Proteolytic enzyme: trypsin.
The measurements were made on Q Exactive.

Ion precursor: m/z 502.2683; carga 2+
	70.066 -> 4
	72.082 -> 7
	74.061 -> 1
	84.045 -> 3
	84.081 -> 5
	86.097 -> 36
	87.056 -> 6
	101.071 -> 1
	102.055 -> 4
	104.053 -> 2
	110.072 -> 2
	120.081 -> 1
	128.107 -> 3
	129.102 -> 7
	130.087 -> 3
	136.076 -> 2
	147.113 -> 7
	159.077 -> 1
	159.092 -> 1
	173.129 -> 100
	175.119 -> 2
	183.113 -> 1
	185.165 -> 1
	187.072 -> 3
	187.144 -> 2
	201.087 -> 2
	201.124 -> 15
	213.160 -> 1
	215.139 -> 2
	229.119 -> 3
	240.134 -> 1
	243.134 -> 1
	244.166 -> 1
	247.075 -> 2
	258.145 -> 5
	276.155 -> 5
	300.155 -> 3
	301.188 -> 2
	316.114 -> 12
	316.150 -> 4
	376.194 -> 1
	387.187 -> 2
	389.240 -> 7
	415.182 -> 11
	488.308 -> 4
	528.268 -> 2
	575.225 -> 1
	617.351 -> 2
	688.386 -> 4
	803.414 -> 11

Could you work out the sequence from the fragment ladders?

The uncharged mass of the precursor at m/z 502.2683 (2+) is 1002.522 Da.

From a start of water plus a proton (19.018), the y ions read from the C-terminal end:
y1 147.113: +128.095 = K
y2 276.155: +129.042 = E
y3 389.240: +113.085 = L/I
y4 488.308: +99.068 = V
y5 617.351: +129.043 = E
y6 688.386: +71.035 = A
y7 803.414: +115.028 = D
Last y ion to whole peptide (MH+): 200.12 = a gap, perhaps L/I + S, or T + V

The b-ion series, read from the N-terminus, with a start of 1.007 (one proton):
b2 201.124: +200.117 = a gap, perhaps L/I + S, or T + V
b3 316.150: +115.026 = D
b4 387.187: +71.037 = A

That gives <200.117>DAEVLEK; these steps do not settle the rest. L = Leu or Ile.

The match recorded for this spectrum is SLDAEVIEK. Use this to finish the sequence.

The gap of 200.117 is SL, calculated 200.116.
The peptide's calculated mass is 1002.523 Da.

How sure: secure
Annotation: 173.129 a2+, 86.097 immonium L/I, 201.124 b2+, 316.114 internal DAE, 803.414 y7+, 415.182 internal DAEV, 147.113 y1+, 389.240 y3+, 129.102 y1-H2O+, 72.082 immonium V, 84.081 immonium K-NH3, 276.155 y2+, 258.145 y2-H2O+, 102.055 immonium E, 488.308 y4+, 316.150 b3+, 688.386 y6+, 130.087 y1-NH3+, 300.155 internal LDA, 229.119 internal LD, 187.072 internal DA, 84.045 immonium E-H2O, 201.087 internal AE, 215.139 internal IE-CO, 617.351 y5+, 387.187 b4+, 159.077 internal DA-CO, 183.113 b2-H2O+, 185.165 internal VI-CO, 243.134 internal IE, 213.160 internal VI